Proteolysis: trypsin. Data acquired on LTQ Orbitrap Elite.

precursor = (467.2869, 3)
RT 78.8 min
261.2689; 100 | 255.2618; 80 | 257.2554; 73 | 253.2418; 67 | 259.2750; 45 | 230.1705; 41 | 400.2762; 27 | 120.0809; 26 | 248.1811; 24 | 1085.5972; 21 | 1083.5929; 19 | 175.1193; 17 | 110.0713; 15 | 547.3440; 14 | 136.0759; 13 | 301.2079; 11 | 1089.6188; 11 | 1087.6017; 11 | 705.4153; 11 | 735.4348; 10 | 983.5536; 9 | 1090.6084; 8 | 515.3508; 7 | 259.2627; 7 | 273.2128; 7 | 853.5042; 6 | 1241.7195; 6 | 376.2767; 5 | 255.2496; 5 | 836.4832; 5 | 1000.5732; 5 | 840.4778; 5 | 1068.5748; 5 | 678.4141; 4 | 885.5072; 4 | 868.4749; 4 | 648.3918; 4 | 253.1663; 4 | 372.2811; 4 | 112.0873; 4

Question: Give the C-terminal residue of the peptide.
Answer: That is arginine (R).

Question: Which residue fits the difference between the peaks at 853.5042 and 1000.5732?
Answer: Here the gap is 147.0690, a match for phenylalanine (F) with its residue mass of 147.0684.

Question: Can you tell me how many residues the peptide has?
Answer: The peptide is 8 residues long.

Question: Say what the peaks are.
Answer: 175.12 -> y(1) +R, 853.50 -> y(5), 1000.57 -> y(6) +F, 301.21 -> b(1) +(tmt)-A, 400.28 -> b(2) +V, 547.34 -> b(3) +F, 648.39 -> b(4) +T, 705.42 -> b(5) +G, 868.47 -> b(6) +Y, 515.35 -> y(2)-NH3, 678.41 -> y(3)-NH3, 735.43 -> y(4)-NH3, 836.48 -> y(5)-NH3, 983.55 -> y(6)-NH3, 273.21 -> a(1), 372.28 -> a(2), 840.48 -> a(6), 112.09 -> immonium R-NH3, 120.08 -> immonium F, 136.08 -> immonium Y, 230.17 -> intact tag

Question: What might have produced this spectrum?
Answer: (tmt)-AVFTGYK(tmt)R
Reliability: confident, 99%
Next best: none in contention